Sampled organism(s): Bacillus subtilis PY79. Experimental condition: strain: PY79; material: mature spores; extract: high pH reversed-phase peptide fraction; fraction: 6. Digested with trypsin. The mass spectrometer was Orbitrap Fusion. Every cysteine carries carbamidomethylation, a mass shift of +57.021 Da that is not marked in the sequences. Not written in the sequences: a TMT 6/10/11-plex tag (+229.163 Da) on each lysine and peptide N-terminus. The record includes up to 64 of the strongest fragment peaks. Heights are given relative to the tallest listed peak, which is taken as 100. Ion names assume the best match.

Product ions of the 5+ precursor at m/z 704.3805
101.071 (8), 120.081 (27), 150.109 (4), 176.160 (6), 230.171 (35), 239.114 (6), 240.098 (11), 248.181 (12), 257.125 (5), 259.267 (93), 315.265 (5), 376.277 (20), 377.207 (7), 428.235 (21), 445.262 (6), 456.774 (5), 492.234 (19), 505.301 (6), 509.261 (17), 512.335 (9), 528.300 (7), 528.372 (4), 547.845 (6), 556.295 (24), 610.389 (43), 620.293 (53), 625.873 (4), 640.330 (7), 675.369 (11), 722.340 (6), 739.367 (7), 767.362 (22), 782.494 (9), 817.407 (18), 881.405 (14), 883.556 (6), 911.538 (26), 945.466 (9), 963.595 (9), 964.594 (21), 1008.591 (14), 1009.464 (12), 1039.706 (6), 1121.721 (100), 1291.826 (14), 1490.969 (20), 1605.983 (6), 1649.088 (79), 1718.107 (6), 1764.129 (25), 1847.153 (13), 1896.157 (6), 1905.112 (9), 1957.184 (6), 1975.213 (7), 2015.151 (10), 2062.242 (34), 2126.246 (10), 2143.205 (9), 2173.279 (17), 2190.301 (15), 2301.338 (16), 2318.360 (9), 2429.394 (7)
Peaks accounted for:
376.277: y1+
610.389: y3+
1121.721: y6+
1291.826: y8+
1649.088: y9+
377.207: b1+
492.234: b2+
620.293: b3+
767.362: b4+
881.405: b5+
1009.464: b6+
428.235: b2-CH4SO+
556.295: b3-CH4SO+
817.407: b5-CH4SO+
945.466: b6-CH4SO+
739.367: a4+
528.372: int KGI
101.071: immonium Q
120.081: immonium F
230.171: tag ion
Putative peptide: M[Oxidation]DQFNQQQQSQM[Oxidation]NKGIPGKPHK (secure, 99%)
Elemental formula: C140[13C]16H253N39[15N]4O44S2
Calculated mass: 3516.8741 Da
Intensity explained: 50%
Bond coverage: 11 of 21
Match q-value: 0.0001
Protein match: Spore coat protein F-like protein YhcQ (yhcQ, P54601)
Protein positions: 1-22
Organism: Bacillus subtilis
Observed mass: 3516.866 Da
Residues whose order the peaks leave open: Q7-N13, G15-I16, P17-K19, P20-H21